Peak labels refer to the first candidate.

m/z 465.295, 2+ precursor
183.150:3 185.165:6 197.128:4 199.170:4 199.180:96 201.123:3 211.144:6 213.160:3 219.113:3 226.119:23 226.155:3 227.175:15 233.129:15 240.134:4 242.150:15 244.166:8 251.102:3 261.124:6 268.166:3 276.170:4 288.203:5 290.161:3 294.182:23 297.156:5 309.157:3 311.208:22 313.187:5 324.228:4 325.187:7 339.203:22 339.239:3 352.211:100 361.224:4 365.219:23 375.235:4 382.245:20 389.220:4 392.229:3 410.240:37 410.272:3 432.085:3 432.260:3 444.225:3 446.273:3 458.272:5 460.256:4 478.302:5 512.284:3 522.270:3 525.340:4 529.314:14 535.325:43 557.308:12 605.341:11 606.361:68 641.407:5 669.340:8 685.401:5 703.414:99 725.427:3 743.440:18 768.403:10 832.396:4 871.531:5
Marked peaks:
int. LP-28 183.150
a(2) 199.180
int. LP 211.144
int. AF 219.113
int. PAG 226.119
b(2) 227.175
int. AGL 242.150
y(5)^2 268.166
y(2)-18 276.170
y(2) 294.182
int. AGLA 313.187
b(3) 324.228
int. LPAG 339.203
y(7)^2 352.211
y(3) 365.219
int. GLAF 389.220
int. PAGLA 410.240
y(4) 478.302
y(5) 535.325
int. PAGLAF 557.308
y(6) 606.361
y(7) 703.414
Matches:
#1 LLPAGLAFK	0.99
Modified residues: none
Elemental formula: C46H76N10O10
Calculated monoisotopic mass: 928.5746 Da
Explained intensity: 71%
Bonds covered: 6 of 8
Taxon: Chlorobaculum tepidum
Precursor neutral mass: 928.575 Da
Stretches of unproven order: F8-K9

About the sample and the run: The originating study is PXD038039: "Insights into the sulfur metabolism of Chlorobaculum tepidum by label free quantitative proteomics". Taxon: Chlorobaculum tepidum TLS. Sample conditions: material: whole cell lysate; time: 20 hours post incubation. Proteins were cut into peptides with trypsin. Spectra were acquired by HCD fragmentation.